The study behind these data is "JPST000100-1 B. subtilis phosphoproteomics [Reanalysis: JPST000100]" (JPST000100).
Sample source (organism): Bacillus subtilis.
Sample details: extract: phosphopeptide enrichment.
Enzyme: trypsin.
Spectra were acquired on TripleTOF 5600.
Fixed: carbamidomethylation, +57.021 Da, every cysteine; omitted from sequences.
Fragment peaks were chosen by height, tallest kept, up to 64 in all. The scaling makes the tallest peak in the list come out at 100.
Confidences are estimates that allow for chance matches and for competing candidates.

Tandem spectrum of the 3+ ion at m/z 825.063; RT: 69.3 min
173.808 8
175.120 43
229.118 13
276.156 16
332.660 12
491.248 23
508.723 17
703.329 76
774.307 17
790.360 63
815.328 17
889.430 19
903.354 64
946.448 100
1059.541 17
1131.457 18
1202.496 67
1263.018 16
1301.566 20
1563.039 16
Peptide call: DSHESFAELDAVIIGVSPDSQEK - 99%
Formula: C106H165N27O41; Explained intensity: 83%; Cleavages seen: 13 of 22; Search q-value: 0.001; Organism: Bacillus subtilis
Fragment matches: 229.118 -> int. LD; 276.156 -> y2; 491.248 -> y4; 508.723 -> b9^2+; 703.329 -> y6; 774.307 -> b7; 790.360 -> y7; 889.430 -> y8; 903.354 -> b8; 946.448 -> y9; 1059.541 -> y10; 1131.457 -> b10; 1202.496 -> b11; 1301.566 -> b12